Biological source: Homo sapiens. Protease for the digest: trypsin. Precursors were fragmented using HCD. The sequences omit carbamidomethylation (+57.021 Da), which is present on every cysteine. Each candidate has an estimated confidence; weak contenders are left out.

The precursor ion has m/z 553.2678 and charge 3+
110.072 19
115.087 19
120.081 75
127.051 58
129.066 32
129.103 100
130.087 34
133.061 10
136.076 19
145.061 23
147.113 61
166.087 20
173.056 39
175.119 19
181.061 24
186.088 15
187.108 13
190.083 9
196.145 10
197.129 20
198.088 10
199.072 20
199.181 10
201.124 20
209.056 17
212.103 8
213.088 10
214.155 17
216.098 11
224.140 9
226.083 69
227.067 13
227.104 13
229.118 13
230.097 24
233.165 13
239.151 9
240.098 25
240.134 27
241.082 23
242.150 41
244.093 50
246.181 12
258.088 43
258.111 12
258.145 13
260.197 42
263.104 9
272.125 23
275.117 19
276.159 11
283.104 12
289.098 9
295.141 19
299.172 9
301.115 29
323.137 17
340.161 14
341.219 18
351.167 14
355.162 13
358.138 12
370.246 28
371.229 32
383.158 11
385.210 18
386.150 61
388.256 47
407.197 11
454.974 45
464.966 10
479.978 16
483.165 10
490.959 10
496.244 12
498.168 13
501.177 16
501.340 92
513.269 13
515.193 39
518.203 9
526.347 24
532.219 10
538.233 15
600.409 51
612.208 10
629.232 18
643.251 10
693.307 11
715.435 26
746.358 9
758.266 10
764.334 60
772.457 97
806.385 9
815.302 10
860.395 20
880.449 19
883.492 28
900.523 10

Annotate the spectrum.
147.113 → y1
260.197 → y2
388.256 → y3
501.340 → y4
600.409 → y5
715.435 → y6
772.457 → y7
900.523 → y8
244.093 → b2
501.177 → b4
629.232 → b5
129.103 → y1-18
130.087 → y1-17
370.246 → y3-18
371.229 → y3-17
883.492 → y8-17
226.083 → b2-18
227.067 → b2-17
323.137 → b3-18
483.165 → b4-18
612.208 → b5-17
216.098 → a2
272.125 → internal-GDV
301.115 → internal-QGD
341.219 → internal-VIQ
385.210 → internal-GDVI
386.150 → internal-PCQ
515.193 → internal-PCQE
643.251 → internal-PCQEQ

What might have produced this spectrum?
{"ENPCQEQGDVIQIK": 0.99}

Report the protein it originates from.
Negative elongation factor A (NELFA, Q9H3P2), residues 468 to 481.

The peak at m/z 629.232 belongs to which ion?
Assignment for m/z 629.232: b5, i.e. the first 5 residues (ENPCQ), charge 1+.

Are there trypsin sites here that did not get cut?
No missed cleavages.